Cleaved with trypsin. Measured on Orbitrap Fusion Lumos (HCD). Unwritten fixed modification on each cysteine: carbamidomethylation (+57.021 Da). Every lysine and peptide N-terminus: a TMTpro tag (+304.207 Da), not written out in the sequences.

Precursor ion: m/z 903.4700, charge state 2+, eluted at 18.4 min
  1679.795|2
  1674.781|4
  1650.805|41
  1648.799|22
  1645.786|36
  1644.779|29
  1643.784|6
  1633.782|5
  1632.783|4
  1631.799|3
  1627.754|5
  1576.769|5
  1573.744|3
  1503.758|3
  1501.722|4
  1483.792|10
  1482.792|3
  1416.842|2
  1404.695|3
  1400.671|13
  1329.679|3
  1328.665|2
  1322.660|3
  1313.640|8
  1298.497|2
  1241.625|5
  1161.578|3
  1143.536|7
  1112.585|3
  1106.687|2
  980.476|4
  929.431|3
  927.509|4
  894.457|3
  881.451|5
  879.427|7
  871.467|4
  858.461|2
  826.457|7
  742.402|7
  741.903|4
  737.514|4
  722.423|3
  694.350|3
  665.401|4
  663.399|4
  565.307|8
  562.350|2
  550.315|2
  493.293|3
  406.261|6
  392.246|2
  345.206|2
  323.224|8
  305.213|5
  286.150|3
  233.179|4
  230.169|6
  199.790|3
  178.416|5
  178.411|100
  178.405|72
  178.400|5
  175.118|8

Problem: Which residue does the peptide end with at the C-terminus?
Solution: R (arginine).

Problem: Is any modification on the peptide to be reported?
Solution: Negative.

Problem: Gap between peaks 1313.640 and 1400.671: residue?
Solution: Delta = 87.031; match: serine (S) (residue mass 87.032).

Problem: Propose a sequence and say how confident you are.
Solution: TSGLYTGQEYVQR (prob. 99%)

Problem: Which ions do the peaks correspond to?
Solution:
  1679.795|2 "unknown"
  1674.781|4 "unknown"
  1650.805|41 "unknown"
  1648.799|22 "unknown"
  1645.786|36 "unknown"
  1644.779|29 "unknown"
  1643.784|6 "unknown"
  1633.782|5 "unknown"
  1632.783|4 "unknown"
  1631.799|3 "b12"
  1627.754|5 "unknown"
  1576.769|5 "unknown"
  1573.744|3 "unknown"
  1503.758|3 "b11"
  1501.722|4 "unknown"
  1483.792|10 "unknown"
  1482.792|3 "unknown"
  1416.842|2 "unknown"
  1404.695|3 "b10"
  1400.671|13 "y12"
  1329.679|3 "unknown"
  1328.665|2 "unknown"
  1322.660|3 "unknown"
  1313.640|8 "y11"
  1298.497|2 "unknown"
  1241.625|5 "b9"
  1161.578|3 "unknown"
  1143.536|7 "y9"
  1112.585|3 "b8"
  1106.687|2 "unknown"
  980.476|4 "y8"
  929.431|3 "unknown"
  927.509|4 "b6"
  894.457|3 "p-H2O(2+)"
  881.451|5 "unknown"
  879.427|7 "y7"
  871.467|4 "unknown"
  858.461|2 "unknown"
  826.457|7 "b5"
  742.402|7 "unknown"
  741.903|4 "unknown"
  737.514|4 "unknown"
  722.423|3 "unknown"
  694.350|3 "y5"
  665.401|4 "unknown"
  663.399|4 "b4"
  565.307|8 "y4"
  562.350|2 "unknown"
  550.315|2 "b3"
  493.293|3 "b2"
  406.261|6 "b1"
  392.246|2 "unknown"
  345.206|2 "unknown"
  323.224|8 "unknown"
  305.213|5 "cleaved tag"
  286.150|3 "y2-NH3"
  233.179|4 "unknown"
  230.169|6 "unknown"
  199.790|3 "unknown"
  178.416|5 "unknown"
  178.411|100 "unknown"
  178.405|72 "unknown"
  178.400|5 "unknown"
  175.118|8 "y1"